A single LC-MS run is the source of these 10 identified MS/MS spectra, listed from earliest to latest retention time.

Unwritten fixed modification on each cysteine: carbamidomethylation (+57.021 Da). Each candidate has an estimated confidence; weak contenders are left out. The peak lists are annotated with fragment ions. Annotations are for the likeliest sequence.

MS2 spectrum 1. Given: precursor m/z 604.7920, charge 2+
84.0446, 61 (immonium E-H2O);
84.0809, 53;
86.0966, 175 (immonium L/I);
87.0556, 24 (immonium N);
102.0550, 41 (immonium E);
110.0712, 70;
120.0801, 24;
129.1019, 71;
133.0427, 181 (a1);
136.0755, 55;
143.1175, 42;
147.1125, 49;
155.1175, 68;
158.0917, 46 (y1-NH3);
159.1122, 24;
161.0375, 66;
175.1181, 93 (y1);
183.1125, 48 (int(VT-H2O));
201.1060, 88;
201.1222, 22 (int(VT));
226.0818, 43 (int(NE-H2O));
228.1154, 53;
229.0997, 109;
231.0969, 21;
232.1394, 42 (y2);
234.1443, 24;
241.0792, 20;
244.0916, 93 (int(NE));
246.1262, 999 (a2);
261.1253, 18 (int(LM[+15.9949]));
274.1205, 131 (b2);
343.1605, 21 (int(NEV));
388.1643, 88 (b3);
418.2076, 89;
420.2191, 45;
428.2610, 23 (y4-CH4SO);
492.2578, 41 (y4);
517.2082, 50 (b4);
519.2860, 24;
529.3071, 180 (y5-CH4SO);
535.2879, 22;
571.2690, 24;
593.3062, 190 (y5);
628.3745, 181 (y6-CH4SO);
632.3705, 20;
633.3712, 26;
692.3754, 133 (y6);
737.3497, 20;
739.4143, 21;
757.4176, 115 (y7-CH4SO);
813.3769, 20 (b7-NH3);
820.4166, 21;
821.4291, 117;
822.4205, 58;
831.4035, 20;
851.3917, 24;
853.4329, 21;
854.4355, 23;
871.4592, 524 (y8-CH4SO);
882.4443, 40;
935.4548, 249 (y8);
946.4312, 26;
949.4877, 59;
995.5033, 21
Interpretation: CINEVTLM[+15.9949]GR
Reliability: very strong
Competing matches: none found

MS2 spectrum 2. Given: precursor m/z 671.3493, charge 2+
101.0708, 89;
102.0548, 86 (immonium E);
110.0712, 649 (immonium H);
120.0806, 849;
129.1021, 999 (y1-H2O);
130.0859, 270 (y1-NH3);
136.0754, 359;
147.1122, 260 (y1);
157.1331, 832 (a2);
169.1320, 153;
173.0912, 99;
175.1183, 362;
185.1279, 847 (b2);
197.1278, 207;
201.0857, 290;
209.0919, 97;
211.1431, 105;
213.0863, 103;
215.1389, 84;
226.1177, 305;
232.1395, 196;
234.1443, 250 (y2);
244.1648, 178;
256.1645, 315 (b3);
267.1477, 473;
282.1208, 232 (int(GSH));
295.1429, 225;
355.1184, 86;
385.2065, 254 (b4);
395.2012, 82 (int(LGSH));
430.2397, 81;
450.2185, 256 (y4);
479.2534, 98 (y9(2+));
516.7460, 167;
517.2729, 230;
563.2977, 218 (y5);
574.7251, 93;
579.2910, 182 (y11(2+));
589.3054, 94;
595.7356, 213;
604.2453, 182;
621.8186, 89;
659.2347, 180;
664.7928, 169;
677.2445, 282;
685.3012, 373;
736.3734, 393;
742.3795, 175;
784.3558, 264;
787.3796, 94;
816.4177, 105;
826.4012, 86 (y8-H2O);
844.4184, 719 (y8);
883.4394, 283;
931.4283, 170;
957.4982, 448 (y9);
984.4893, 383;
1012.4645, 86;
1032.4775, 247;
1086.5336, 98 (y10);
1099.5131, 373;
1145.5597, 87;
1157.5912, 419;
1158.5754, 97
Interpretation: ALAELGSHLSESK
Reliability: strong
Competing matches: none found

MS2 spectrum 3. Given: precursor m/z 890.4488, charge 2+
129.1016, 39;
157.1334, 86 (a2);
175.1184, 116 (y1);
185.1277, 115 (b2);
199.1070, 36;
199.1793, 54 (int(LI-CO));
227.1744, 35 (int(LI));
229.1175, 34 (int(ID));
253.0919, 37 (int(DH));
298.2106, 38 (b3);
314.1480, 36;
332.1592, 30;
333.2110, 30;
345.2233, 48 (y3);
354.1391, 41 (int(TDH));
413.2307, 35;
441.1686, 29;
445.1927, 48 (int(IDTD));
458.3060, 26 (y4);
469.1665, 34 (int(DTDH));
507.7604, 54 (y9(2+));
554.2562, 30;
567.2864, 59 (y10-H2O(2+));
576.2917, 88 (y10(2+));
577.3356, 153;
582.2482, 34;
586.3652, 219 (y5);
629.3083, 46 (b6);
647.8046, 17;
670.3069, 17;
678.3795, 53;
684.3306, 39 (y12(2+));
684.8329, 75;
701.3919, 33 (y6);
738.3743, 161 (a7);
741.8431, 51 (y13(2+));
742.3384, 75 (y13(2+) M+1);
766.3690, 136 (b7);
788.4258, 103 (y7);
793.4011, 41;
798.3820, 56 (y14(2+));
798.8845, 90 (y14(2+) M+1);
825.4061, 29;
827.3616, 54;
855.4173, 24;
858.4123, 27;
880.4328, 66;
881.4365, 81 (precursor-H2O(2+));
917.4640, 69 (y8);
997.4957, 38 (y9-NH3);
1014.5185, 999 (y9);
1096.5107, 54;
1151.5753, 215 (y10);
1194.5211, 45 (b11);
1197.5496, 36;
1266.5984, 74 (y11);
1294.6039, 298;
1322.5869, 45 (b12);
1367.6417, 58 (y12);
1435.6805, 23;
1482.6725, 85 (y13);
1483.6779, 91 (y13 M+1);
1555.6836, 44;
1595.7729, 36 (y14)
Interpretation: ALIDTDHPESDQIAVR
Reliability: very strong
Competing matches: none found

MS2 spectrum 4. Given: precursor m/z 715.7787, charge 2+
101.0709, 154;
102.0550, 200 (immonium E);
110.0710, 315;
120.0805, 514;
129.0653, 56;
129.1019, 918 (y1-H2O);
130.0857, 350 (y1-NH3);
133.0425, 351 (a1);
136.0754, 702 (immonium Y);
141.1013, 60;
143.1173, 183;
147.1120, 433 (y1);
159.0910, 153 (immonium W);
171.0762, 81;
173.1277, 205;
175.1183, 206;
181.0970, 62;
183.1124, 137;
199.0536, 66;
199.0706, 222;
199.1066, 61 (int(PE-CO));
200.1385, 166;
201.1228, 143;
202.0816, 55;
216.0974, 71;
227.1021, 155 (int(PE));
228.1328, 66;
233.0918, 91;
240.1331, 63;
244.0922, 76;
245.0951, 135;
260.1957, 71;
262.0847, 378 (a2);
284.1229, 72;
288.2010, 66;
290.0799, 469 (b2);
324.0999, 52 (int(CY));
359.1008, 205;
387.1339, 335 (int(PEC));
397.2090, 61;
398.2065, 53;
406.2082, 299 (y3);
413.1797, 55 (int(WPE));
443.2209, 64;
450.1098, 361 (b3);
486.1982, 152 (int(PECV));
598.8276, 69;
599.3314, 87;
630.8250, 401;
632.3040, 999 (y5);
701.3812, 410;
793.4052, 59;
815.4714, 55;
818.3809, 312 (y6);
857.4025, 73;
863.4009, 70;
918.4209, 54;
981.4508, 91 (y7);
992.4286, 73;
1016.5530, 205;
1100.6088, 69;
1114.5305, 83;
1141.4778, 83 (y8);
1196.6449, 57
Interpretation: CECYWPECVK
Reliability: very strong
Competing matches: none found

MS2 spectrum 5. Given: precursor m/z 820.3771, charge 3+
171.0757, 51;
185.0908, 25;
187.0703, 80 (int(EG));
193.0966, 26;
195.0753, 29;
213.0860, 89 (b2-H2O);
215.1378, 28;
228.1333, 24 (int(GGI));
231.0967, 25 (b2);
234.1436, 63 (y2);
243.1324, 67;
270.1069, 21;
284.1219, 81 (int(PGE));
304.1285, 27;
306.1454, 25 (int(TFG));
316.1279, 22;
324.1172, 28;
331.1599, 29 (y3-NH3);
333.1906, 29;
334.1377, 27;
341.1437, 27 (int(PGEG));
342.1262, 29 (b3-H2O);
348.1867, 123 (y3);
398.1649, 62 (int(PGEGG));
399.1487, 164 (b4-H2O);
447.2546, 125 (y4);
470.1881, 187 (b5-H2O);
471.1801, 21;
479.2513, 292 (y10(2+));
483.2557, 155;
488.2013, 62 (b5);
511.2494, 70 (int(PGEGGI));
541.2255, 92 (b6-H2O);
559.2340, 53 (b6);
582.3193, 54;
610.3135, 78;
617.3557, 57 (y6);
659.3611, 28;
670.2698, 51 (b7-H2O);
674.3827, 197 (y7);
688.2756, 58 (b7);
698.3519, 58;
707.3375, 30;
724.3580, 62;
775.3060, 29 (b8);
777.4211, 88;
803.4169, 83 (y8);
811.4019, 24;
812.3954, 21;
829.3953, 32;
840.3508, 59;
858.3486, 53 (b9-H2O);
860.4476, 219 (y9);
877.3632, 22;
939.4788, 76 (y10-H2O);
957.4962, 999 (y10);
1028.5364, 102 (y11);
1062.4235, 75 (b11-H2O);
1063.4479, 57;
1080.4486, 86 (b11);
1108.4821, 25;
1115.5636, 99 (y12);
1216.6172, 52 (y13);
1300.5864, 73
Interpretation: ETEGAAESTFGYTSAPGEGGIVNSK
Reliability: very strong
Competing matches: none found

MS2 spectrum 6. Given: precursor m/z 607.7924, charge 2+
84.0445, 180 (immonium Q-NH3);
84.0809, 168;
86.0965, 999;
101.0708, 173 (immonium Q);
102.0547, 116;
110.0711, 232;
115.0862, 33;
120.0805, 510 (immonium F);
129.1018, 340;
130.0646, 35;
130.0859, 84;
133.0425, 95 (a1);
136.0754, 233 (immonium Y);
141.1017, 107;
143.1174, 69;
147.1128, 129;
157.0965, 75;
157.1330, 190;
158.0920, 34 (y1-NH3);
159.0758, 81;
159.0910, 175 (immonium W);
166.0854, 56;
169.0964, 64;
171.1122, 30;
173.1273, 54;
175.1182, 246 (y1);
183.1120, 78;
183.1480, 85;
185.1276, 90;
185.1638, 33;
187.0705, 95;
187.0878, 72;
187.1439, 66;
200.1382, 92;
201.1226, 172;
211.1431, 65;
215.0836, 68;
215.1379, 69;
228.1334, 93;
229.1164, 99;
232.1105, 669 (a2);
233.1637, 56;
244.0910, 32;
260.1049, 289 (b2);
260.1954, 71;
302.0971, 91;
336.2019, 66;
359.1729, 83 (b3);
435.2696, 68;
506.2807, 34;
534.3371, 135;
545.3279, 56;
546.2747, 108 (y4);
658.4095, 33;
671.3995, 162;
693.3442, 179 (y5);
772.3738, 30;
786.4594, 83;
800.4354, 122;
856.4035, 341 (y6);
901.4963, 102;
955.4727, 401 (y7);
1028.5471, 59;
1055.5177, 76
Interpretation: CVVYFWQGR
Reliability: very strong
Competing matches: none found

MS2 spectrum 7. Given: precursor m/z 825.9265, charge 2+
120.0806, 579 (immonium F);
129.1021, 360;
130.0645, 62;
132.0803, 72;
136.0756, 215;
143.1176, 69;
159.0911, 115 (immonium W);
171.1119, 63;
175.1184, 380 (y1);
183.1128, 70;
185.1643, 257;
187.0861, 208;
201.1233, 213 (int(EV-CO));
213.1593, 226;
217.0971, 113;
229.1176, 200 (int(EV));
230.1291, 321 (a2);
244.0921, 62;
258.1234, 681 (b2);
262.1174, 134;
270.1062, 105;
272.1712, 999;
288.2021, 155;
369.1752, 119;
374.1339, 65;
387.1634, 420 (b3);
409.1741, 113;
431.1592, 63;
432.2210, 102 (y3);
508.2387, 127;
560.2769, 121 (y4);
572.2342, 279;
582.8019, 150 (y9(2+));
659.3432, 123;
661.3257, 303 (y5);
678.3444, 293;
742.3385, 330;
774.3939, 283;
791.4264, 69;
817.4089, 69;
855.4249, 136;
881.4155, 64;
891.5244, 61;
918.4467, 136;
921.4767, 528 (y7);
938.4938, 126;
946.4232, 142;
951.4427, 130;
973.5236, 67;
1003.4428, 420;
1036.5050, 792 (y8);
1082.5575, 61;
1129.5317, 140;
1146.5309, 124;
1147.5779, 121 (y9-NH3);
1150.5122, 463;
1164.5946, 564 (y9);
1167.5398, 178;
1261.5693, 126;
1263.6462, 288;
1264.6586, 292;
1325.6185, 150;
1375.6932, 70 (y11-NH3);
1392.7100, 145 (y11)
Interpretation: AWEVKDFLTQQER as its M+1 isotope
Reliability: strong
Competing matches: none found

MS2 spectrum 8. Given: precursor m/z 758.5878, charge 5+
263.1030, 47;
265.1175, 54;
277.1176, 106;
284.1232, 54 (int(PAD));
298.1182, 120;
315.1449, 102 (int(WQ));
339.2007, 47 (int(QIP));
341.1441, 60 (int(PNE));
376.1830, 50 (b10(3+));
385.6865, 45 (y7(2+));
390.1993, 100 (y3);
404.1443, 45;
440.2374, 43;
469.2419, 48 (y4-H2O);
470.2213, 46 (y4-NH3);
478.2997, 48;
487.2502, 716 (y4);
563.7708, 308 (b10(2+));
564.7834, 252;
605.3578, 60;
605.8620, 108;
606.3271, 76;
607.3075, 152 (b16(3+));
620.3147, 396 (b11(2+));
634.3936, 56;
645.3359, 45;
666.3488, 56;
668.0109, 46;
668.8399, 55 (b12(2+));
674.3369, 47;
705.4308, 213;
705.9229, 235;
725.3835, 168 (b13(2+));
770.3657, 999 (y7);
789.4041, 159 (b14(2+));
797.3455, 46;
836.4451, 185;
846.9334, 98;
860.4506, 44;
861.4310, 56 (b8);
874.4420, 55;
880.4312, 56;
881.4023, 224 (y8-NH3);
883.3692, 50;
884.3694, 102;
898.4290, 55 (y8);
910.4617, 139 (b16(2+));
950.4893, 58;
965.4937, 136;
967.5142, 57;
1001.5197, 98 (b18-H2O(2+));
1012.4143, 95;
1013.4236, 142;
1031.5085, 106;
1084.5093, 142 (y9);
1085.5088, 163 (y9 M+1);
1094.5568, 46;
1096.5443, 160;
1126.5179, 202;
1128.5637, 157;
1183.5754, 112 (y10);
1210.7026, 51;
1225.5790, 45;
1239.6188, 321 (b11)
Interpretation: HLSEHGSLHQIPIQNQLSVCTLLVWQPADPNEK
Reliability: strong
Competing matches: none found

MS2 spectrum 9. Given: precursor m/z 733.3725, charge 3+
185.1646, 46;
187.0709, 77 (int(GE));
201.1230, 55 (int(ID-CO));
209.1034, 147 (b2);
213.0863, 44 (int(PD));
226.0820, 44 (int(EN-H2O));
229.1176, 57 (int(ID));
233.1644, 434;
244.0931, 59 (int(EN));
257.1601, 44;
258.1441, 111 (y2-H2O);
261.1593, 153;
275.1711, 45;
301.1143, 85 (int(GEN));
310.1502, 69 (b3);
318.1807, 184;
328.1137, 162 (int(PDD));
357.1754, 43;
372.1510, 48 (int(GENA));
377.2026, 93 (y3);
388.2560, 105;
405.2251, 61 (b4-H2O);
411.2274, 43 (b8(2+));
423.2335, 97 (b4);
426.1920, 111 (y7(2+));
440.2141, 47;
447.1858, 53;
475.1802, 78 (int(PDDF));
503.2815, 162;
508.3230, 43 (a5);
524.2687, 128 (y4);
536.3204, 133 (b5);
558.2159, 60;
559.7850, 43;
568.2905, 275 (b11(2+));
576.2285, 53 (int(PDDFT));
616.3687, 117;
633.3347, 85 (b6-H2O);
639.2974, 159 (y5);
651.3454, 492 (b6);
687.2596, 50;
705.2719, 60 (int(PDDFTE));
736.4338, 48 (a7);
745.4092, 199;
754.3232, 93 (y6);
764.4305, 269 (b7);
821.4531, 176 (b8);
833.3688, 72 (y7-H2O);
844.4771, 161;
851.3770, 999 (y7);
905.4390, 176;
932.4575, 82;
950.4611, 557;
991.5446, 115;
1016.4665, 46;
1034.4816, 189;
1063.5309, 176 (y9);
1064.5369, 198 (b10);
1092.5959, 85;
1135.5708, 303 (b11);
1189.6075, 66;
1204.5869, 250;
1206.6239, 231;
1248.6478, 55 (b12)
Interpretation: HATIIDIGENAIVPDDFTEK
Reliability: very strong
Competing matches: none found

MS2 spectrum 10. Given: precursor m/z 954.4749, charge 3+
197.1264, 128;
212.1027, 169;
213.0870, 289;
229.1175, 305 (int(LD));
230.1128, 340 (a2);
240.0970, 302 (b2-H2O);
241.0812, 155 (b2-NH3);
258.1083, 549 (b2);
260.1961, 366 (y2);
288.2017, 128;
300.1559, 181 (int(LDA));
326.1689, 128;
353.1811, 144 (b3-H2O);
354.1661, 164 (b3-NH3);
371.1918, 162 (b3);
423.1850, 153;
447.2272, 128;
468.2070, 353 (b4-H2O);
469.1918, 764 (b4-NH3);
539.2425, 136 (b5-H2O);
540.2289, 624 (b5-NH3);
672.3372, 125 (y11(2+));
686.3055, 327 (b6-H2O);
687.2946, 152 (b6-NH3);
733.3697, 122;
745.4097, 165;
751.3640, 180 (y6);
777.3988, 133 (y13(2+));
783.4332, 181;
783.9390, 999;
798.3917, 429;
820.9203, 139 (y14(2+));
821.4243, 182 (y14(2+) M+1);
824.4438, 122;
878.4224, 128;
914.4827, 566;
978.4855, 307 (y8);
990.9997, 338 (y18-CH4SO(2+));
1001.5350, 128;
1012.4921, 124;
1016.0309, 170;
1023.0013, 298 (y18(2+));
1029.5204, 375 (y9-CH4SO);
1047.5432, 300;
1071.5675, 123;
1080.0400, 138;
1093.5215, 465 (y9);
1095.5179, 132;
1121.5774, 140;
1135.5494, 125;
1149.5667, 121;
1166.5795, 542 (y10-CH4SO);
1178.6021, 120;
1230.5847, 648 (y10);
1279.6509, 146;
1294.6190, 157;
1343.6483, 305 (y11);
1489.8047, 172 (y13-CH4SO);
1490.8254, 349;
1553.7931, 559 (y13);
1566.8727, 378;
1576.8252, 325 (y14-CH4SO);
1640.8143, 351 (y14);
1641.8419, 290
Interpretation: QELDAFLAM[+15.9949]SVSPLLHDVQTM[+15.9949]QDLK
Reliability: strong
Competing matches: none found

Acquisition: Material from Mytilus edulis was analysed. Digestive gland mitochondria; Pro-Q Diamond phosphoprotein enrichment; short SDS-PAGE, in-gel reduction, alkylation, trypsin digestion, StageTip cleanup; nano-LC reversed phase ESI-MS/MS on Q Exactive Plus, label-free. Sample details: material: digestive gland mitochondria; extract: phosphoprotein enrichment; treatment: hypoxia-reoxygenation (10 min anoxia, 15 min reoxygenation). The digestion used trypsin.